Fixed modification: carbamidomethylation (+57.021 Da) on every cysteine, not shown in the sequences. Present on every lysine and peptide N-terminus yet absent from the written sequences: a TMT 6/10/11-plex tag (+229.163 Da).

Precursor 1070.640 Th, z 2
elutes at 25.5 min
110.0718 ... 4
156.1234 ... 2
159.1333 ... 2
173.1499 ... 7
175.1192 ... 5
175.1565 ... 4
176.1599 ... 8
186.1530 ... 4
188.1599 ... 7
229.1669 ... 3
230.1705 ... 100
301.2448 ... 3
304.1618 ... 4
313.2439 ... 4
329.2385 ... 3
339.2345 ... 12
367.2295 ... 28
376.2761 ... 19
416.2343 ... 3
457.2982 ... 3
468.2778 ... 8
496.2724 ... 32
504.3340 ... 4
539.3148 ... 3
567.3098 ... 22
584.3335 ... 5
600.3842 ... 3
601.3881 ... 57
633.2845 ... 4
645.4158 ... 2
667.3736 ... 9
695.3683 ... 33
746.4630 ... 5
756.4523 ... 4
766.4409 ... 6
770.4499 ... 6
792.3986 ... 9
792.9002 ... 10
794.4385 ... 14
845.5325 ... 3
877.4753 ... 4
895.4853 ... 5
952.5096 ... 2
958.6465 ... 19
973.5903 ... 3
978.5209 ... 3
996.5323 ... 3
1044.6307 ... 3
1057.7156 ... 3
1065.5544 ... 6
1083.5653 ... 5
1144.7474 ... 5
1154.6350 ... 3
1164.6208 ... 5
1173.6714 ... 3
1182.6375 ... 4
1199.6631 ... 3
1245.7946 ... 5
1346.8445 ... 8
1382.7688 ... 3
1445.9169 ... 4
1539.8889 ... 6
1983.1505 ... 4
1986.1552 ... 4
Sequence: HEAQVTTSVKPQK
Chance of being right: 99%
Formula: C86[13C]12H165N22[15N]3O27; Taxon: Mus musculus; Measured neutral mass: 2139.265 Da; Residues the ladder does not order: none
Ions assigned:
  376.2761 y1 +K
  504.3340 y2 +Q
  601.3881 y3 +P
  958.6465 y4 +K
  1057.7156 y5 +V
  1144.7474 y6 +S
  1245.7946 y7 +T
  1346.8445 y8 +T
  1445.9169 y9 +V
  367.2295 b1 +H
  496.2724 b2 +E
  567.3098 b3 +A
  695.3683 b4 +Q
  794.4385 b5 +V
  895.4853 b6 +T
  996.5323 b7 +T
  1083.5653 b8 +S
  1182.6375 b9 +V
  1539.8889 b10 +K
  770.4499 b10++
  877.4753 b6-H2O
  978.5209 b7-H2O
  1065.5544 b8-H2O
  1164.6208 b9-H2O
  339.2345 a1
  468.2778 a2
  539.3148 a3
  667.3736 a4
  766.4409 a5
  1154.6350 a9
  645.4158 internal TSVK
  110.0718 Imm-H
  230.1705 intact tag

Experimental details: Sample organism: Mus musculus. Recorded for this sample: material: skeletal muscle. Digestion enzyme: trypsin. Spectra from Q Exactive HF.